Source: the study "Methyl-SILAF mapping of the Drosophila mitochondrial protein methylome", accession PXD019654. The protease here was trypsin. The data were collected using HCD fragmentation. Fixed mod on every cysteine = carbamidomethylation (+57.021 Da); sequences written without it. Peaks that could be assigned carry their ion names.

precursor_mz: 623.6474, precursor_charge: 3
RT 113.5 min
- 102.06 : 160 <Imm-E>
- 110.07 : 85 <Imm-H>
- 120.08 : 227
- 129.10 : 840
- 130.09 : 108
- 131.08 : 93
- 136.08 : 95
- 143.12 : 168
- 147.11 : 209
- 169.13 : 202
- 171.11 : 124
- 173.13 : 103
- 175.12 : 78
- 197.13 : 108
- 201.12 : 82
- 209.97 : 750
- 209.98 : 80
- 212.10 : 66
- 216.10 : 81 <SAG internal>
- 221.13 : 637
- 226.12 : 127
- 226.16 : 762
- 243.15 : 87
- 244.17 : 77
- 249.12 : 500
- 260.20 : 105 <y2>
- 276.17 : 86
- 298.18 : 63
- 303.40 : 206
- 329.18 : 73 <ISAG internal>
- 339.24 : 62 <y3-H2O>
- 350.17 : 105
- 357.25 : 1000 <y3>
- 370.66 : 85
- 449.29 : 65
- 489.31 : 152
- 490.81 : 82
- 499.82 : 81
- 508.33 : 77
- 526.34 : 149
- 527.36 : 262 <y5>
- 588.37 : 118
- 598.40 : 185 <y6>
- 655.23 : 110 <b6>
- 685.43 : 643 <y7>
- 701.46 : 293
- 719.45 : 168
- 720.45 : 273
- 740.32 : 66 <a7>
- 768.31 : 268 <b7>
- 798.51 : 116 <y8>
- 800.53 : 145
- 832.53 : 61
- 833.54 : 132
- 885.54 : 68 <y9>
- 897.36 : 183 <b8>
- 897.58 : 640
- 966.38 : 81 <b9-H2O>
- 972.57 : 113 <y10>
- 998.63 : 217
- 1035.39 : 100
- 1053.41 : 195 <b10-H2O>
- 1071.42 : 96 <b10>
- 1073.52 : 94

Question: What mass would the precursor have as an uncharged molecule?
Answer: With 1.00728 as the proton mass, (m/z − 1.00728) × 3 = 1867.920 Da.

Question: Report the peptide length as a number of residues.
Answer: Residue count: 18.

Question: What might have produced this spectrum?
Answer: GQDHCGIESSISAGLPKL (0.99)